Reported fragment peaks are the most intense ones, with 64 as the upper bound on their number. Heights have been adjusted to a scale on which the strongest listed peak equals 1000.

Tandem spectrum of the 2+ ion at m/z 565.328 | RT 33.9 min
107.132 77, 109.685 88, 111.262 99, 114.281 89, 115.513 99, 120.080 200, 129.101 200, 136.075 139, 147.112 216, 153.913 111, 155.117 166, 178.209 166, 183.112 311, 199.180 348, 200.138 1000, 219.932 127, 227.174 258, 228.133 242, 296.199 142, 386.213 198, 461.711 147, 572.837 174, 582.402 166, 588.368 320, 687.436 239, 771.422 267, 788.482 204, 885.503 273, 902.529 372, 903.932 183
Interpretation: NLNTVTNLLK (99%)
Molecular formula: C49H88N14O16; Calculated mass: 1128.6503 Da; Matched intensity: 55%; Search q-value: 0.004; Protein match: DUF1697 domain-containing protein (Fjoh_2933, A5FFR8); Position in protein: 166-175; Protein's organism: Flavobacterium johnsoniae; Precursor neutral mass: 1128.641 Da; Residues the ladder does not order: N1-L2, T6-L9
Ion assignments: 129.101 = y1-H2O | 147.112 = y1 | 199.180 = internal LL-CO | 200.138 = a2 | 227.174 = internal LL | 228.133 = b2 | 588.368 = y5 | 687.436 = y6 | 788.482 = y7 | 885.503 = y8-NH3 | 902.529 = y8

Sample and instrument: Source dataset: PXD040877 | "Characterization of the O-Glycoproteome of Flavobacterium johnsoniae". The origin of the sample is Flavobacterium johnsoniae UW101. enzyme=trypsin. The mass spectrometer used for acquisition was Orbitrap Fusion Lumos.